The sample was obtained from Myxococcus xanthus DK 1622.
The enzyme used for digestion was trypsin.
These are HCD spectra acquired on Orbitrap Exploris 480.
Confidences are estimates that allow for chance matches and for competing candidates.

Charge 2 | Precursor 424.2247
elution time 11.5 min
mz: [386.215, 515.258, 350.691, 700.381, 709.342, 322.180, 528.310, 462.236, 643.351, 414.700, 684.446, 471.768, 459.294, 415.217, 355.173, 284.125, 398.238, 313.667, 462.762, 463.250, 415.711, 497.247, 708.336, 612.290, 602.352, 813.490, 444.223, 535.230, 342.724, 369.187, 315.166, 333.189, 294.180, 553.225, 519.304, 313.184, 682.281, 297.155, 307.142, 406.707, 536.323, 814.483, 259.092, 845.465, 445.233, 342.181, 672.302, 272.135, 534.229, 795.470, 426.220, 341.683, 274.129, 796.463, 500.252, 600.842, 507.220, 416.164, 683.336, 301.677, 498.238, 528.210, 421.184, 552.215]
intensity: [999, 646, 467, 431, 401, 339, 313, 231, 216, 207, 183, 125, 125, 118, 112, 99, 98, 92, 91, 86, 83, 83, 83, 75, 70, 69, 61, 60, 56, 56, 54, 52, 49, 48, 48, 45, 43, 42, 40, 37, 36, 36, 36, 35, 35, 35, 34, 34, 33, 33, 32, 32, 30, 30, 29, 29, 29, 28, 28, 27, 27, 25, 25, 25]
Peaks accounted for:
386.215 → y3 +PNR
515.258 → y4 +E
643.351 → y5 +K
322.180 → y5++
700.381 → y6 +G
350.691 → y6++
333.189 → b3 +FGK
462.236 → b4 +E
272.135 → y2-NH3
369.187 → y3-NH3
497.247 → y4-H2O
313.667 → y5-NH3++
341.683 → y6-H2O++
342.181 → y6-NH3++
444.223 → b4-H2O
415.217 → precursor-H2O++
415.711 → precursor-NH3++
297.155 → GKE-H2O internal
315.166 → GKE internal
Top hit: FGKEPNR
Probability: 0.95
Chemical formula: C37H58N12O11
Mass error: +0.1 ppm
Intensity explained: 56%
Cleavages seen: 4 of 6
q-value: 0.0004
Protein: Chaperone protein DnaK (dnaK, A0AAE6KSK2)
Protein positions: 350-356
Taxon: Myxococcus xanthus
Observed mass: 846.435 Da
Peptide ends: one end was not made by the enzyme
Residues the ladder does not order: P5-R7